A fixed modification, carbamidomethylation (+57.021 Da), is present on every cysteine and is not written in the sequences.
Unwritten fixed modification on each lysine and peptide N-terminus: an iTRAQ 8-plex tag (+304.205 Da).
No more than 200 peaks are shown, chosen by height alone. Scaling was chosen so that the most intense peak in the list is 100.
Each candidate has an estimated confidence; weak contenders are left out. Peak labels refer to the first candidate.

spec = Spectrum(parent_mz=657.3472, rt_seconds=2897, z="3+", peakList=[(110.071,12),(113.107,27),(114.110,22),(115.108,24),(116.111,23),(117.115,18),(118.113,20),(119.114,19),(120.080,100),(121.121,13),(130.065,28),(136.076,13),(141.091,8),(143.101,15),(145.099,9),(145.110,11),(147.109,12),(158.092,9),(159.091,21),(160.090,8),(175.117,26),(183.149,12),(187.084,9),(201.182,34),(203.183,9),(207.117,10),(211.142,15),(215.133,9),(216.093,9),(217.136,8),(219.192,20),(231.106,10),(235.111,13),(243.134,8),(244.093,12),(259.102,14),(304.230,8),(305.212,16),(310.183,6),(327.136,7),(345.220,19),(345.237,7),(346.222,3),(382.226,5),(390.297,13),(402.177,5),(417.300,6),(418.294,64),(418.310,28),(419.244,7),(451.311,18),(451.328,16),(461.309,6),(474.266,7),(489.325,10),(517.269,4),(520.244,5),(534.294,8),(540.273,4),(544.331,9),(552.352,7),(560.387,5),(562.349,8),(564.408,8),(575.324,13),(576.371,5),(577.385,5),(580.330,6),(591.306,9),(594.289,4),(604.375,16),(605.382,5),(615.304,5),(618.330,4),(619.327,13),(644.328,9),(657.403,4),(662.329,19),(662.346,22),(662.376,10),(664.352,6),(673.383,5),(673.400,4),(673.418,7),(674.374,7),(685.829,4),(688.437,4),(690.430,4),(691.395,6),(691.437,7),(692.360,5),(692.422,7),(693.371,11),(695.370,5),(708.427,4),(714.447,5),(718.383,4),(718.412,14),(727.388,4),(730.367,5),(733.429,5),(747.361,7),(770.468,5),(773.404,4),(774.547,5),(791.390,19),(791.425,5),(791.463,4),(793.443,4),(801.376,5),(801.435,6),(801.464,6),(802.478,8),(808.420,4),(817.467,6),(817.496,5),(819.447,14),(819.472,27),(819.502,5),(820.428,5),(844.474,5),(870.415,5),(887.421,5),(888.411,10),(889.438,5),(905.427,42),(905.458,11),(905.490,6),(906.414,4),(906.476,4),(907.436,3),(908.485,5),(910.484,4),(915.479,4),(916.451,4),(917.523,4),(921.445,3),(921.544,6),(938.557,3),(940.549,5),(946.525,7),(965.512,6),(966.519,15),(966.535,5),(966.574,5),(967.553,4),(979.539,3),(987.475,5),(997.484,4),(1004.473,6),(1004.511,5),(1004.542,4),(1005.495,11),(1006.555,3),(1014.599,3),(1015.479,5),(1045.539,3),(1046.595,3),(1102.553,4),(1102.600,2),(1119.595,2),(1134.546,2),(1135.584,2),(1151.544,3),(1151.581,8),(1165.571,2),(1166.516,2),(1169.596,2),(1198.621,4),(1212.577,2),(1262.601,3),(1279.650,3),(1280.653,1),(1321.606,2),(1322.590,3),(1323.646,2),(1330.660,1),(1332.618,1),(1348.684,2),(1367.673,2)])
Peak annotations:
mz,ion
175.12,y1 +R
345.22,y3 +GL
474.27,y4 +E
575.32,y5 +T
662.35,y6 +S
791.39,y7 +E
905.43,y8 +N
1004.51,y9 +V
1151.58,y10 +F
1279.65,y11 +Q
418.29,b1 +I
604.38,b2 +W
691.40,b3 +S
819.47,b4 +Q
966.54,b5 +F
158.09,y1-NH3
644.33,y6-H2O
887.42,y8-H2O
888.41,y8-NH3
987.48,y9-NH3
1134.55,y10-NH3
1262.60,y11-NH3
673.40,b3-H2O
801.46,b4-H2O
390.30,a1
576.37,a2
402.18,internal WSQ
159.09,imm. W
305.21,tag ion
113.11,reporter
114.11,reporter
115.11,reporter
116.11,reporter
117.12,reporter
118.11,reporter
119.11,reporter
121.12,reporter
346.22,y3 M+1
605.38,b2 M+1
1280.65,y11 M+1
Matches:
1) IWSQFVNESTEGLR (99%)
Mods: only the fixed ones; Molecular formula: C81[13C]7H136N23[15N]O27; Monoisotopic mass: 1969.0212 Da; Explained intensity: 35%; Backbone bonds with an ion: 12 of 13; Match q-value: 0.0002; Neutral mass: 1969.020 Da

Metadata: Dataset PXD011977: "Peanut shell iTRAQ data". Organism of origin: Arachis hypogaea. The sample: run type: fraction series; material: shell; extract: high-pH reversed-phase peptide fraction; itraq channels: mixed treatment conditions. Digestion protease: trypsin. What were the spectra measured on? TripleTOF 5600.